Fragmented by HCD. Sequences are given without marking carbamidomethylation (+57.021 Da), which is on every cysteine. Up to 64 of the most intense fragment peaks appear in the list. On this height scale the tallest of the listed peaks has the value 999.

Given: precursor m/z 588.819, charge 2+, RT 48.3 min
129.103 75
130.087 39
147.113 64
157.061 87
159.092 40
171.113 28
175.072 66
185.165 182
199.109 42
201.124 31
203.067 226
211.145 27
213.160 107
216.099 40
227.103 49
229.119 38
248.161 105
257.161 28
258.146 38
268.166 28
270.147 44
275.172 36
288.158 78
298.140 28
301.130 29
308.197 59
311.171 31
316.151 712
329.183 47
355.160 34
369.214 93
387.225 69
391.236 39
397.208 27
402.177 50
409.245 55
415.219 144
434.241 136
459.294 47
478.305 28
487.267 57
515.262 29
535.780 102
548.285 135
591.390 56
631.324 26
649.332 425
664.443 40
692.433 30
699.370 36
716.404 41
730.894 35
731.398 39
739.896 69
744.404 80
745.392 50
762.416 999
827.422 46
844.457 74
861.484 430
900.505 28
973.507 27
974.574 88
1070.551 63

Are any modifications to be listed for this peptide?
Negative.

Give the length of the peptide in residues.
10 residues.

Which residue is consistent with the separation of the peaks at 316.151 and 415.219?
gap=99.068; residue=valine (V); residue mass=99.068

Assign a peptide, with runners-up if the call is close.
SDLVLTNWTK (0.99)

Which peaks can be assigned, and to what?
147.113 y1 +K, 248.161 y2 +T, 434.241 y3 +W, 548.285 y4 +N, 649.332 y5 +T, 762.416 y6 +L, 861.484 y7 +V, 974.574 y8 +L, 203.067 b2 +SD, 316.151 b3 +L, 415.219 b4 +V, 129.103 y1-H2O, 130.087 y1-NH3, 631.324 y5-H2O, 744.404 y6-H2O, 745.392 y6-NH3, 844.457 y7-NH3, 298.140 b3-H2O, 397.208 b4-H2O, 175.072 a2, 288.158 a3, 387.225 a4, 185.165 internal LV-CO, 201.124 internal DL-CO, 213.160 internal LV, 216.099 internal TN, 229.119 internal DL, 301.130 internal NW, 311.171 internal LTN-H2O, 329.183 internal LTN, 402.177 internal TNW, 515.262 internal LTNW, 159.092 Imm-W

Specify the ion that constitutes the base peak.
It is y6 at m/z 762.416: the last 6 residues (LTNWTK), charge 1+.

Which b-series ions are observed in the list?
b2, b3 and b4.

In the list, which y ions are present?
y1, y2, y3, y4, y5, y6, y7 and y8.

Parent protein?
Indoleamine 2,3-dioxygenase 2 (IDO2, Q6ZQW0), residues 131 to 140.